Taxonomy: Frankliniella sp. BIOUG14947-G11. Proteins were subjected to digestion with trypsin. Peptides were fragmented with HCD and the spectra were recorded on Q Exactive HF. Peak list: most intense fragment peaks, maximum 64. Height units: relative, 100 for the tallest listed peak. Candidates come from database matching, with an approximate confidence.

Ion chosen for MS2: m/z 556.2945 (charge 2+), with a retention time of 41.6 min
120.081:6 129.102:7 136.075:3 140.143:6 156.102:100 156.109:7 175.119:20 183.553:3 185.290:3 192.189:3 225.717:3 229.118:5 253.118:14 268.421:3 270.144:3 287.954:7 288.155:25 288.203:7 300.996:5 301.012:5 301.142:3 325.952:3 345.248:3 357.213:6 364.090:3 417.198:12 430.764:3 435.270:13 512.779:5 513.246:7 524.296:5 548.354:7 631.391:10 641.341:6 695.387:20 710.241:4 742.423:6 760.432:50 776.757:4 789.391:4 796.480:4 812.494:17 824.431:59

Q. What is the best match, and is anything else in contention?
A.
#1 SK(+72.02)EM(+15.99)LFIR | high, 90%

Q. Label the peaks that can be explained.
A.
175.119,y1+
288.203,y2+
435.270,y3+
548.354,y4+
695.387,y5+
824.431,y6+
512.779,y7++
288.155,b2+
417.198,b3+
631.391,y5-CH4SO+
760.432,y6-CH4SO+
270.144,b2-H2O+
524.296,p-CH4SO++
120.081,imm F